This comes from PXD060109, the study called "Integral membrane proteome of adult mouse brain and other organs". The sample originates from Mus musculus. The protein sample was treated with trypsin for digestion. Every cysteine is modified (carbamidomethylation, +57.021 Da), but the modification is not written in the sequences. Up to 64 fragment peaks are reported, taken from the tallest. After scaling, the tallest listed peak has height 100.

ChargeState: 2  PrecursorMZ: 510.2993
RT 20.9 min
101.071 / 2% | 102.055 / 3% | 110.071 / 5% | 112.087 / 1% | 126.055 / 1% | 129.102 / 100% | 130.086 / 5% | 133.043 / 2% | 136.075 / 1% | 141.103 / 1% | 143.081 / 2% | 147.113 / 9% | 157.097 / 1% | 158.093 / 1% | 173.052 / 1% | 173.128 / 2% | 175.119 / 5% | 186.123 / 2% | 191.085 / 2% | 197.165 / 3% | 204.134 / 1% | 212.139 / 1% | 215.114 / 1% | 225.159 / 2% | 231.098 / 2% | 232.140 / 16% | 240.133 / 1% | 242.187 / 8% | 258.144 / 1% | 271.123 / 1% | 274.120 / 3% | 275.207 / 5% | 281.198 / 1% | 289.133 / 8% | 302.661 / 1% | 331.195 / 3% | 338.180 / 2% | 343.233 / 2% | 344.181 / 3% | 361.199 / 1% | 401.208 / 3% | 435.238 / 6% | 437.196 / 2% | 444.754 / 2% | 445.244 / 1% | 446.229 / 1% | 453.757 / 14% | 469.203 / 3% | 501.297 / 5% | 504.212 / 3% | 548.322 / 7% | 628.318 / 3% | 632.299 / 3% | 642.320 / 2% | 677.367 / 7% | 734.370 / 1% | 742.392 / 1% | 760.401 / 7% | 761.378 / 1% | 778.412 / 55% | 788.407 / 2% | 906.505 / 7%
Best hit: IKTELCKK (confidence 99%)
Calculated monoisotopic mass: 1018.5845 Da | Mass error: -0.4 ppm | Matched intensity: 76% | Backbone bonds with an ion: 7 of 7
Peak assignments:
imm(E) 102.055
y1-18 129.102
y1-17 130.086
imm(C(cam)) 133.043
y1 147.113
b2-17 225.159
internal TE 231.098
b2 242.187
internal LC 274.120
y2 275.207
internal CK 289.133
b3 343.233
internal TEL 344.181
y3 435.238
y7-18^2 444.754
y7-17^2 445.244
y7^2 453.757
precursor-18^2 501.297
internal TELC 504.212
y4 548.322
y5 677.367
y6-18 760.401
y6-17 761.378
y6 778.412
y7 906.505